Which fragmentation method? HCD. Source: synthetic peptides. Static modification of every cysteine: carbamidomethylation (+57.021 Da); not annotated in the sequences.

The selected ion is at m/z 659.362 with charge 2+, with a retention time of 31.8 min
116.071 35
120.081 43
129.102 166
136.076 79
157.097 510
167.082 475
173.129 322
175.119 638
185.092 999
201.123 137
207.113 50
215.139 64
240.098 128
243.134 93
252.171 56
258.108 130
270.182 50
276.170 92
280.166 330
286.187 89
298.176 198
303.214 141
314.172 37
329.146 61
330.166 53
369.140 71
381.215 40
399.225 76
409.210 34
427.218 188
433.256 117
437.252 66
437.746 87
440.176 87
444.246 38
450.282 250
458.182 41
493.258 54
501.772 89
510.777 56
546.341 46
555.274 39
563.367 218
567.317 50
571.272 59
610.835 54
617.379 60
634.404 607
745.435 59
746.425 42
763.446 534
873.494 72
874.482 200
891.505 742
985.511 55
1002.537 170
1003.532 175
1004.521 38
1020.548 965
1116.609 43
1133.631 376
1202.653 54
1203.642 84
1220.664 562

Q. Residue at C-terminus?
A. R, that is, arginine.

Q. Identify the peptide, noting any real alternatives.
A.
* PSIEQEALFKR: 99%

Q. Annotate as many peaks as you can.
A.
  120.08 immonium F
  157.10 a2
  167.08 b2-H2O
  173.13 int. SI-CO
  175.12 y1
  185.09 b2
  201.12 int. SI
  215.14 int. IE-CO
  240.10 int. EQ-H2O
  243.13 int. IE
  258.11 int. EQ
  270.18 a3
  276.17 int. FK
  280.17 b3-H2O
  286.19 y2-NH3
  298.18 b3
  303.21 y2
  314.17 int. EAL
  329.15 int. QEA
  330.17 int. SIE
  399.23 a4
  409.21 b4-H2O
  427.22 b4
  433.26 y3-NH3
  437.25 y7-H2O++
  437.75 y7-NH3++
  450.28 y3
  501.77 y8-H2O++
  510.78 y8++
  546.34 y4-NH3
  555.27 b5
  563.37 y4
  567.32 y9++
  610.84 y10++
  617.38 y5-NH3
  634.40 y5
  745.44 y6-H2O
  746.43 y6-NH3
  763.45 y6
  873.49 y7-H2O
  874.48 y7-NH3
  891.51 y7
  1002.54 y8-H2O
  1003.53 y8-H2O isotope
  1020.55 y8
  1116.61 y9-NH3
  1133.63 y9
  1202.65 y10-H2O
  1203.64 y10-NH3
  1220.66 y10

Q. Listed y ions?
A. y1, y2, y3, y4, y5, y6, y7, y8, y9 and y10.